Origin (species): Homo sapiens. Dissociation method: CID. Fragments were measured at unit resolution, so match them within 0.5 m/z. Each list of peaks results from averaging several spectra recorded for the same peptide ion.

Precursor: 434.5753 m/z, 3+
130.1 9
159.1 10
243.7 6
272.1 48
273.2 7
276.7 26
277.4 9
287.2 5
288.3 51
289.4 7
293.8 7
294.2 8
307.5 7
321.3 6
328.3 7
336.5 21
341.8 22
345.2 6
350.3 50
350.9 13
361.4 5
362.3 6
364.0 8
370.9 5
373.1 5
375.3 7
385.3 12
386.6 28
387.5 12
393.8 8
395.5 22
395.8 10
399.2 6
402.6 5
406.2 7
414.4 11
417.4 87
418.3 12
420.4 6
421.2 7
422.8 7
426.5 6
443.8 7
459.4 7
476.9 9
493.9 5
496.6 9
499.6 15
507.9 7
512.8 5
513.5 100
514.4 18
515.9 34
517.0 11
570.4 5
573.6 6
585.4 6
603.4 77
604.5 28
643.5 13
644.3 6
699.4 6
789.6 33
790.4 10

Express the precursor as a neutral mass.
1300.704 Da, found by subtracting 1.00728 from the m/z and multiplying the difference by 3.

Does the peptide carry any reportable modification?
No modification to report.

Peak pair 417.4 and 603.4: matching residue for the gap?
Peak-to-peak difference 186.0; matches tryptophan (W), residue mass 186.1.

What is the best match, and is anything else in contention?
RDLKWWELR
Estimated probability: 0.99

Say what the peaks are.
| m/z | ion |
|---|---|
| 159.1 | immonium W |
| 272.1 | b2 |
| 288.3 | y2 |
| 350.3 | b5 2+ |
| 385.3 | b3 |
| 395.5 | y5 2+ |
| 417.4 | y3 |
| 418.3 | y3 13C |
| 459.4 | y6 2+ |
| 513.5 | b4 |
| 514.4 | b4 13C |
| 515.9 | y7 2+ |
| 573.6 | y8 2+ |
| 603.4 | y4 |
| 604.5 | y4 13C |
| 699.4 | b5 |
| 789.6 | y5 |
| 790.4 | y5 13C |

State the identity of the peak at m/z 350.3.
That's b5 2+ at m/z 350.3, in other words the first 5 residues (RDLKW), charge 2+.